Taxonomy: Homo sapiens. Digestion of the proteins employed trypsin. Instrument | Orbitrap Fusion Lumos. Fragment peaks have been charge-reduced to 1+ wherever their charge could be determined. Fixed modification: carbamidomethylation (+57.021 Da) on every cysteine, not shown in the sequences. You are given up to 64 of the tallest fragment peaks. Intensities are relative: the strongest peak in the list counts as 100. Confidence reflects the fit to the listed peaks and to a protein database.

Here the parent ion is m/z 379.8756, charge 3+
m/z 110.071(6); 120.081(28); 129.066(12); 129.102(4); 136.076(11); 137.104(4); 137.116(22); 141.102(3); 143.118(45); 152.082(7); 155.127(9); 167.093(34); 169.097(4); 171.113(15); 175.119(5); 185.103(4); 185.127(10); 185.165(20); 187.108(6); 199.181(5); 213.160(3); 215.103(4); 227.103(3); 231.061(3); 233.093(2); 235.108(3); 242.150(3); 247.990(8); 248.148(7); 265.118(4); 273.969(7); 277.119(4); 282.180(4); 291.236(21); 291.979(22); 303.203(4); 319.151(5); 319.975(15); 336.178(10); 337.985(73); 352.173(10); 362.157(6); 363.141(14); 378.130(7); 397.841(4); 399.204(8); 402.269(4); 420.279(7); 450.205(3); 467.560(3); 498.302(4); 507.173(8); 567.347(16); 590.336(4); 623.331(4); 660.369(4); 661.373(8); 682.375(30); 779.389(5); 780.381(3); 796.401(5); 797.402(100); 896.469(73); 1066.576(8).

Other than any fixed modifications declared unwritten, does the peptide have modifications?
Yes, it has a heavy SILAC label on K9 and a heavy SILAC label on K10.

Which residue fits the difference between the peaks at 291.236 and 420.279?
It works out to 129.043, which fits glutamate (E) (residue mass 129.043).

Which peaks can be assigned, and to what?
120.081: Imm-F; 129.066: b2; 137.116: y1-H2O; 143.118: internal GL-CO; 155.127: y1; 171.113: internal GL; 185.165: internal LV-CO; 187.108: internal VD-CO; 213.160: internal LV; 215.103: internal VD; 231.061: internal DD; 242.150: b3; 277.119: internal FE; 291.236: y2; 378.130: internal DDF; 399.204: y6^2; 402.269: y3-H2O; 420.279: y3; 507.173: internal DDFE; 567.347: y4; 682.375: y5; 779.389: y6-H2O; 780.381: y6-NH3; 797.402: y6; 896.469: y7; 1066.576: y9

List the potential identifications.
AGLVDDFEK(+8)K(+8)
ID confidence: 0.99

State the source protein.
ATP synthase peripheral stalk subunit d, mitochondrial (ATP5PD, O75947), residues 64 to 73.

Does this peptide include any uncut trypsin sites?
It has none.

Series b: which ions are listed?
b2 and b3.